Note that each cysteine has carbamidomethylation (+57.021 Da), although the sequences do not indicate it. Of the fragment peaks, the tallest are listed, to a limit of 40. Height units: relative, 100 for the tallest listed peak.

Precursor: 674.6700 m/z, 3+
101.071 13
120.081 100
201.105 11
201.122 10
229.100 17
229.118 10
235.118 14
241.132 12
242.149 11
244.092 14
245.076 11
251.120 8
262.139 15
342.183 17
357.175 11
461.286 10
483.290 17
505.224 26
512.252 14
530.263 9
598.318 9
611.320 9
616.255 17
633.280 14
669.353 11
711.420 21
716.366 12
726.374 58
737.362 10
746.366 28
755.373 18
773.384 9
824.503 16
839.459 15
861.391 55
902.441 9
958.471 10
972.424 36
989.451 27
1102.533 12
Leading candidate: PMLSTVGSFLQDLQNEDK [0.90]
Calculated monoisotopic mass: 2020.9776 Da
Precursor error: +5.2 ppm
Backbone bonds with an ion: 11 of 17
Source protein: Calcium uniporter regulatory subunit MCUb, mitochondrial (MCUB, Q9NWR8)
Position in protein: 88-105
Taxon: Homo sapiens
Observed mass: 2020.988 Da
Fragment annotation: 120.081 imm. F | 861.391 y7+ | 972.424 y8-NH3+ | 746.366 y6+ | 989.451 y8+ | 505.224 y4+ | 755.373 b8-H2O+ | 342.183 b3+ | 616.255 y5-NH3+ | 229.100 b2+ | 262.139 y2+ | 633.280 y5+ | 244.092 internal QD | 512.252 b5-H2O+ | 101.071 imm. Q | 1102.533 y9+ | 357.175 internal LQD | 245.076 internal ED | 242.149 internal LQ | 201.105 a2+ | 201.122 internal LS | 229.118 internal DL | 773.384 b8+ | 611.320 b6-H2O+ | 530.263 b5+ | 902.441 b9-H2O+

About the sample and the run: In terms of species, the sample is from Homo sapiens. Digestion protease: trypsin. The fragments were produced by HCD.